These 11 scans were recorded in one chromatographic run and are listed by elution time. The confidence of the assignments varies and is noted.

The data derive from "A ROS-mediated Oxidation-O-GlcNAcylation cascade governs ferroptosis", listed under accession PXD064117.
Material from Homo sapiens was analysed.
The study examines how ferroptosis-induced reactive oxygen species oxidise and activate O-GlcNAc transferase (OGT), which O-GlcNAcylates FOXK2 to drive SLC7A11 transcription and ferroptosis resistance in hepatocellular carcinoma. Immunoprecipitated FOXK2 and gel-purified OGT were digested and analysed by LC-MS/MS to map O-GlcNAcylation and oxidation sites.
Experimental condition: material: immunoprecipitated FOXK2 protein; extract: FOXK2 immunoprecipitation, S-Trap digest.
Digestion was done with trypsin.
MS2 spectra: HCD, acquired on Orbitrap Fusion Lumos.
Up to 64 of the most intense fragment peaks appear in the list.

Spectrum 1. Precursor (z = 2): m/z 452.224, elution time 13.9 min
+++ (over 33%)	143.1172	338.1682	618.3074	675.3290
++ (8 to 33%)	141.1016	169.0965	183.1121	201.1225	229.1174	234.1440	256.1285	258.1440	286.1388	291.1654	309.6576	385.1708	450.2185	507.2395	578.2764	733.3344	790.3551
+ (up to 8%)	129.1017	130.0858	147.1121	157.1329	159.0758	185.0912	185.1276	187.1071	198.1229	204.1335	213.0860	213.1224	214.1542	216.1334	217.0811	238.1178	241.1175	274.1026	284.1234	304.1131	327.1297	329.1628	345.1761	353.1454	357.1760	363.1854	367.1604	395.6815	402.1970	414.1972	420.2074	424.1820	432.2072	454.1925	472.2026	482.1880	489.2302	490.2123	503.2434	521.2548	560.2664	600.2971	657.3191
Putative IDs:
  IDPASE[Carbamidomethyl]SK [0.70]
Annotation: 129.1017 -> y1-H2O | 130.0858 -> y1-NH3 | 141.1016 -> int(PA-CO) | 147.1121 -> y1 | 159.0758 -> int(AS) | 169.0965 -> int(PA) | 185.0912 -> int(DP-CO) | 201.1225 -> a2 | 213.0860 -> int(DP) | 216.1334 -> y2-H2O | 229.1174 -> b2 | 234.1440 -> y2 | 238.1178 -> int(PAS-H2O) | 256.1285 -> int(PAS) | 274.1026 -> int(SE[Carbamidomethyl]) | 284.1234 -> int(DPA) | 329.1628 -> y6-H2O++ | 338.1682 -> y6++ | 395.6815 -> y7++ | 402.1970 -> y3-H2O | 420.2074 -> y3 | 489.2302 -> y4-H2O | 490.2123 -> y4-NH3 | 507.2395 -> y4 | 560.2664 -> y5-H2O | 578.2764 -> y5 | 657.3191 -> y6-H2O | 675.3290 -> y6 | 790.3551 -> y7

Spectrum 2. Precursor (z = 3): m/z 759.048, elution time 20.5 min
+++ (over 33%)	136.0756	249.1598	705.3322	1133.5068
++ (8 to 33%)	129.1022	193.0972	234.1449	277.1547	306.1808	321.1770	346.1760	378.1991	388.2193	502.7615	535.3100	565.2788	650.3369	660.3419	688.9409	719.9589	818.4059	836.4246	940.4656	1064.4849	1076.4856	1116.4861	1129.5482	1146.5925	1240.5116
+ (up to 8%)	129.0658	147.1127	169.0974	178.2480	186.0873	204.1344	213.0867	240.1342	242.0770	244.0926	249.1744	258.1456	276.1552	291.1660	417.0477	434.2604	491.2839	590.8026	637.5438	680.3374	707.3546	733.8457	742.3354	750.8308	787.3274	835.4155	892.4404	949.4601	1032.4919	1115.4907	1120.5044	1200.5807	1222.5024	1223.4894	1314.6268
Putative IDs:
  APVQPQQSPAAAPGGTD[Carbamidomethyl]EKPSGK [0.15]
  APVQPQQSPAAAPGGTDE[Carbamidomethyl]KPSGK [0.15]
Annotation under the best match: 129.1022 -> y1-H2O | 147.1127 -> y1 | 169.0974 -> b2 | 204.1344 -> y2 | 291.1660 -> y3 | 388.2193 -> y4 | 565.2788 -> y11++ | 836.4246 -> b8 | 940.4656 -> y19++ | 1032.4919 -> y10 | 1129.5482 -> y11 | 1146.5925 -> b12 | 1200.5807 -> y12

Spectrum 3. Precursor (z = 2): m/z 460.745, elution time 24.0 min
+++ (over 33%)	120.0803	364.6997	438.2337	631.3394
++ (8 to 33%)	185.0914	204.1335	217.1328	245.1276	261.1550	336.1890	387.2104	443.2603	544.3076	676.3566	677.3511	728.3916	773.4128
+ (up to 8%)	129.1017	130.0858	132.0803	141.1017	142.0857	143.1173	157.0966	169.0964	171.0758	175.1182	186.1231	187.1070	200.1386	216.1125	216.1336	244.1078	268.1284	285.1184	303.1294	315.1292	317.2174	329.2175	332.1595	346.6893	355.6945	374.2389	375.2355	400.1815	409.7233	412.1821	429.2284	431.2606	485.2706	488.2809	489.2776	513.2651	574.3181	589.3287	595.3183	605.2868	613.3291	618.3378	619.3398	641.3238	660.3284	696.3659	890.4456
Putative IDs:
  FLLNNDK[Carbamidomethyl] [0.20]
  FLLNND[Carbamidomethyl]K [0.15]
Annotation under the best match: 120.0803 -> imm(F) | 186.1231 -> y1-H2O | 187.1070 -> y1-NH3 | 204.1335 -> y1 | 261.1550 -> b2 | 374.2389 -> b3 | 387.2104 -> y6++ | 488.2809 -> b4 | 660.3284 -> y5 | 773.4128 -> y6

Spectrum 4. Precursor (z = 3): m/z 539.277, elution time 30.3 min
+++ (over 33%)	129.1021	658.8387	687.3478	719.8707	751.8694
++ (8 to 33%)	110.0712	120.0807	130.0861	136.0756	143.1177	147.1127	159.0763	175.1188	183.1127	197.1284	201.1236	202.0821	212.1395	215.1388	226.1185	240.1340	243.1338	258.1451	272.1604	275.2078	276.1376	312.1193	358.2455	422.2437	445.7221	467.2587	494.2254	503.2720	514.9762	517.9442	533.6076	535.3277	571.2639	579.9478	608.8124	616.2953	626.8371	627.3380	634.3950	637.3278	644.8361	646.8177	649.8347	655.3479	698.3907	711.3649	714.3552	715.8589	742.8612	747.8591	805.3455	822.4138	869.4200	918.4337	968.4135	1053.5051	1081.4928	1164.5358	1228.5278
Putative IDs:
  LEGREFE[Carbamidomethyl]YLM[Oxidation]KK [0.45]
  LEGRE[Carbamidomethyl]FEYLM[Oxidation]KK [0.25]
Annotation under the best match: 120.0807 -> imm(F) | 129.1021 -> y1-H2O | 130.0861 -> y1-NH3 | 136.0756 -> imm(Y) | 147.1127 -> y1 | 215.1388 -> a2 | 243.1338 -> b2 | 272.1604 -> a3 | 275.2078 -> y2 | 276.1376 -> int(M[Oxidation]K) | 358.2455 -> y3-CH4SO | 422.2437 -> y3 | 517.9442 -> p-CH4SO+++ | 535.3277 -> y4 | 626.8371 -> y9-CH4SO++ | 627.3380 -> y9-CH4SO++ isotope | 634.3950 -> y5-CH4SO | 649.8347 -> y9-H2O++ | 655.3479 -> y10-CH4SO++ | 658.8387 -> y9++ | 687.3478 -> y10++ | 698.3907 -> y5 | 714.3552 -> b6-H2O | 719.8707 -> y11-CH4SO++ | 742.8612 -> y11-H2O++ | 751.8694 -> y11++ | 918.4337 -> b7 | 1053.5051 -> a8 | 1081.4928 -> b8

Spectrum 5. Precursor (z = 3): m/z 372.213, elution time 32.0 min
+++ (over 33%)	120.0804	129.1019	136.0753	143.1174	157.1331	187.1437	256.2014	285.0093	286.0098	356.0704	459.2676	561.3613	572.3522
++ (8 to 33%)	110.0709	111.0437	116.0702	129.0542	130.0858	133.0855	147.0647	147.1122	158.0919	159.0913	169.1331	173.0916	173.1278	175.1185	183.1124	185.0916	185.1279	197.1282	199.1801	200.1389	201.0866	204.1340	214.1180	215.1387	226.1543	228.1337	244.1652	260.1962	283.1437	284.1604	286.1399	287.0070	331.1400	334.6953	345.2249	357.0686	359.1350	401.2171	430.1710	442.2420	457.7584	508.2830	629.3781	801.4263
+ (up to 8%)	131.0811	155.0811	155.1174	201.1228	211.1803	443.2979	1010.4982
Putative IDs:
  VTLD[Carbamidomethyl]WAKPK [0.40]
Annotation: 129.1019 -> y1-H2O | 130.0858 -> y1-NH3 | 147.1122 -> y1 | 159.0913 -> imm(W) | 173.1278 -> a2 | 183.1124 -> b2-H2O | 201.1228 -> b2 | 226.1543 -> y2-H2O | 244.1652 -> y2 | 401.2171 -> y6++ | 443.2979 -> y4 | 457.7584 -> y7++ | 508.2830 -> y8++ | 629.3781 -> y5 | 801.4263 -> y6

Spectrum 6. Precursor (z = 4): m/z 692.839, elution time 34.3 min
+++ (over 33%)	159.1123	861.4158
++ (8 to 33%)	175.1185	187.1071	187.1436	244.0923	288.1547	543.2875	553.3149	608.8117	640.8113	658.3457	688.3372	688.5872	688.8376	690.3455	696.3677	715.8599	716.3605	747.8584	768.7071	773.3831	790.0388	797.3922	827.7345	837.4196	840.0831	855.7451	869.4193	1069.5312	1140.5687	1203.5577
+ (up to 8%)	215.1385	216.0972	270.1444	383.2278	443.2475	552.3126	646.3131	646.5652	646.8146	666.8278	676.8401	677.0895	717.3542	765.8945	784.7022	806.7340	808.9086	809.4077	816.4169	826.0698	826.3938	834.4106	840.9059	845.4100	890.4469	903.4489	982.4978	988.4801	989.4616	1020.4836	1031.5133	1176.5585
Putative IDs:
  SVTIGRN[Deamidated]SSQGSVDVSM[Oxidation]GHSSFISRR [0.90]
Annotation: 159.1123 -> a2 | 175.1185 -> y1 | 187.1071 -> b2 | 187.1436 -> int(TI-CO) | 215.1385 -> int(TI) | 216.0972 -> int(SQ) | 270.1444 -> b3-H2O | 288.1547 -> b3 | 608.8117 -> y11-CH4SO++ | 640.8113 -> y11++ | 646.3131 -> y24++++ | 646.5652 -> y24++++ isotope | 646.8146 -> y24++++ 2nd isotope | 658.3457 -> y12-CH4SO++ | 676.8401 -> p-CH4SO++++ | 677.0895 -> p-CH4SO++++ isotope | 688.3372 -> p-H2O++++ | 688.5872 -> p-NH3++++ | 688.8376 -> p-NH3++++ isotope | 690.3455 -> y12++ | 715.8599 -> y13-CH4SO++ | 716.3605 -> y13-CH4SO++ isotope | 747.8584 -> y13++ | 790.0388 -> y22+++ | 797.3922 -> y14++ | 808.9086 -> y15-CH4SO++ | 809.4077 -> y15-CH4SO++ isotope | 816.4169 -> b8 | 827.7345 -> y23+++ | 837.4196 -> y16-CH4SO++ | 840.9059 -> y15++ | 861.4158 -> y24+++ | 869.4193 -> y16++ | 903.4489 -> b9 | 988.4801 -> y19-CH4SO++ | 1020.4836 -> y19++ | 1031.5133 -> b10 | 1176.5585 -> y10-NH3

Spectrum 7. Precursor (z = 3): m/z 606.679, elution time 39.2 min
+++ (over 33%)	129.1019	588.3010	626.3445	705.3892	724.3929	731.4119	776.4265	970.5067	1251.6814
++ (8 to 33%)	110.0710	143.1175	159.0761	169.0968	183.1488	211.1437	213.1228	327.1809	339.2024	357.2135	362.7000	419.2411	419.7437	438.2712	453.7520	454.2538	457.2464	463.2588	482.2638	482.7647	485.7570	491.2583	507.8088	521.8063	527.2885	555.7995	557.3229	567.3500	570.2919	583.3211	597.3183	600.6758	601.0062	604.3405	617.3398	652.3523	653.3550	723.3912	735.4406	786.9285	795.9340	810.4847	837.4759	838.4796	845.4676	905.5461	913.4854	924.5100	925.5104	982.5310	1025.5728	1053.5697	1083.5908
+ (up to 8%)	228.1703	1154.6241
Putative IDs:
  KVEPIPAIGHATLGTASR [0.99]
Annotation: 110.0710 -> imm(H) | 159.0761 -> int(GT) | 169.0968 -> int(PA) | 211.1437 -> b2-NH3 | 228.1703 -> b2 | 339.2024 -> b3-H2O | 357.2135 -> b3 | 457.2464 -> y9++ | 485.7570 -> y10++ | 491.2583 -> y5 | 521.8063 -> b10++ | 557.3229 -> b11++ | 567.3500 -> b5 | 600.6758 -> p-H2O+++ | 601.0062 -> p-NH3+++ | 604.3405 -> y6 | 617.3398 -> y13-H2O++ | 626.3445 -> y13++ | 705.3892 -> y7 | 731.4119 -> y15++ | 735.4406 -> b7 | 776.4265 -> y8 | 786.9285 -> y16-H2O++ | 795.9340 -> y16++ | 845.4676 -> y17++ | 905.5461 -> b9 | 913.4854 -> y9 | 970.5067 -> y10 | 1025.5728 -> b10-NH3 | 1083.5908 -> y11 | 1154.6241 -> y12 | 1251.6814 -> y13

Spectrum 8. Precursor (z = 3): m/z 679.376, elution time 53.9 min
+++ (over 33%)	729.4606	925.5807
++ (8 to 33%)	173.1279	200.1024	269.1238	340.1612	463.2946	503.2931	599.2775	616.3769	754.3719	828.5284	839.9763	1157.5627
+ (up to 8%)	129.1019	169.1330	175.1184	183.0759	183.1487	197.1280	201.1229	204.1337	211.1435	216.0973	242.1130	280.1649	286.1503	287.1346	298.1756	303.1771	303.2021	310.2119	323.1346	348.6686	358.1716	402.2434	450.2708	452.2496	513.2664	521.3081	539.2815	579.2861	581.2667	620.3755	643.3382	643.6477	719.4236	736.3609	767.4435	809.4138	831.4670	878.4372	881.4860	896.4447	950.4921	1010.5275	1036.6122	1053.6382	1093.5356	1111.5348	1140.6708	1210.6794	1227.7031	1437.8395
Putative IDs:
  AQSAPGSPLSSQPVLITVQR [0.99]
Annotation: 169.1330 -> int(PV-CO) | 173.1279 -> int(LS-CO) | 175.1184 -> y1 | 183.0759 -> b2-NH3 | 183.1487 -> int(PL-CO) | 197.1280 -> int(PV) | 200.1024 -> b2 | 201.1229 -> int(LS) | 211.1435 -> int(PL) | 216.0973 -> int(QS) | 242.1130 -> int(PGS) | 269.1238 -> b3-H2O | 280.1649 -> int(SPL-H2O) | 286.1503 -> y2-NH3 | 287.1346 -> b3 | 298.1756 -> int(SPL) | 303.1771 -> y2 | 310.2119 -> int(PVL) | 340.1612 -> b4-H2O | 358.1716 -> b4 | 402.2434 -> y3 | 452.2496 -> int(PGSPL) | 463.2946 -> y8++ | 503.2931 -> y4 | 513.2664 -> int(PLSSQ) | 539.2815 -> int(PGSPLS) | 581.2667 -> b7-H2O | 599.2775 -> b7 | 616.3769 -> y5 | 719.4236 -> y13++ | 729.4606 -> y6 | 809.4138 -> b9 | 828.5284 -> y7 | 831.4670 -> y16-NH3++ | 839.9763 -> y16++ | 878.4372 -> b10-H2O | 896.4447 -> b10 | 925.5807 -> y8 | 1036.6122 -> y9-NH3 | 1053.6382 -> y9 | 1111.5348 -> b12 | 1140.6708 -> y10 | 1210.6794 -> y11-NH3 | 1227.7031 -> y11 | 1437.8395 -> y13

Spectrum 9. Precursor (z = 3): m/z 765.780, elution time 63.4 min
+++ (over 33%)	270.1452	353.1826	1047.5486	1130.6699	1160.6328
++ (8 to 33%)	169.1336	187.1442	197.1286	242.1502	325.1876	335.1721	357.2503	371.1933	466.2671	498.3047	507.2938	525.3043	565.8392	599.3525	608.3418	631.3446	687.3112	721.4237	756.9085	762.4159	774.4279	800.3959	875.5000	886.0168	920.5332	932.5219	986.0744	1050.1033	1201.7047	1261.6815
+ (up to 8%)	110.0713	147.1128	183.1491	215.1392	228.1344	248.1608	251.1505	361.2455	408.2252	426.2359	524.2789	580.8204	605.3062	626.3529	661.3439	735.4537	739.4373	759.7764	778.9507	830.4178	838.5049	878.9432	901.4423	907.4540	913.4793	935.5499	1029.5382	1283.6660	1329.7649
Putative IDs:
  PVQTVTIVQQAPLGQHQLPIK [0.99]
Annotation: 110.0713 -> imm(H) | 147.1128 -> y1 | 169.1336 -> a2 | 197.1286 -> b2 | 325.1876 -> b3 | 357.2503 -> y3 | 408.2252 -> b4-H2O | 426.2359 -> b4 | 507.2938 -> b5-H2O | 525.3043 -> b5 | 565.8392 -> y10++ | 608.3418 -> b6-H2O | 626.3529 -> b6 | 661.3439 -> int(PLGQHQ) | 721.4237 -> b7-H2O | 735.4537 -> y6 | 739.4373 -> b7 | 759.7764 -> p-H2O+++ | 778.9507 -> y14++ | 838.5049 -> b8 | 886.0168 -> y16++ | 920.5332 -> y8 | 935.5499 -> y17++ | 986.0744 -> y18++ | 1050.1033 -> y19++ | 1130.6699 -> y10 | 1201.7047 -> y11 | 1329.7649 -> y12

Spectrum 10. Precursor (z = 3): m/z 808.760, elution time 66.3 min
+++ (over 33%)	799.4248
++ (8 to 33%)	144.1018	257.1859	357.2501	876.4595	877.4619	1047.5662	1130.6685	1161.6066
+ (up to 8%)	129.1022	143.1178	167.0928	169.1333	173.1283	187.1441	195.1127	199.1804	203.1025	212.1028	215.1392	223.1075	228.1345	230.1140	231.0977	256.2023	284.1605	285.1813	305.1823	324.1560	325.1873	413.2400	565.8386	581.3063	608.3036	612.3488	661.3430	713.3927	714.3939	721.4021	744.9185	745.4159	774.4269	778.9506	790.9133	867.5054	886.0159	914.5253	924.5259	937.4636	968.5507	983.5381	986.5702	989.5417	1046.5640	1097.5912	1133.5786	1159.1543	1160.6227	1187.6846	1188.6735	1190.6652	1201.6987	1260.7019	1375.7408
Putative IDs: unidentified

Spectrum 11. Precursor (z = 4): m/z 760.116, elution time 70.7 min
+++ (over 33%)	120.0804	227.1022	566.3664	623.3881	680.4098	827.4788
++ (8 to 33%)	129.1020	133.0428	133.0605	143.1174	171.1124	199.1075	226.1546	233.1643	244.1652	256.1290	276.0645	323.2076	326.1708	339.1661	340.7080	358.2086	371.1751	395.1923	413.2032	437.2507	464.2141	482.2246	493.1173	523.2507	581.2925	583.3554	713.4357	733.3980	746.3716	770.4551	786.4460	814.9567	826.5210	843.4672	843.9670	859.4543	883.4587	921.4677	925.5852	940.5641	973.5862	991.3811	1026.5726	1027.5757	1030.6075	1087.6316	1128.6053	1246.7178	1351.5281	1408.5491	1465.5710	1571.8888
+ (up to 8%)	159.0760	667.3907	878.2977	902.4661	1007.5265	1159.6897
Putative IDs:
  DC[Carbamidomethyl]GC[Carbamidomethyl]KPC[Carbamidomethyl]IC[Carbamidomethyl]TVPEVSSVFIFPPKPKD [0.35]
Annotation: 120.0804 -> imm(F) | 133.0428 -> imm(C(cam)) | 276.0645 -> b2 | 493.1173 -> b4 | 843.9670 -> y15++ | 878.2977 -> b7 | 902.4661 -> y23+++ | 921.4677 -> y24+++ | 991.3811 -> b8 | 1351.5281 -> b11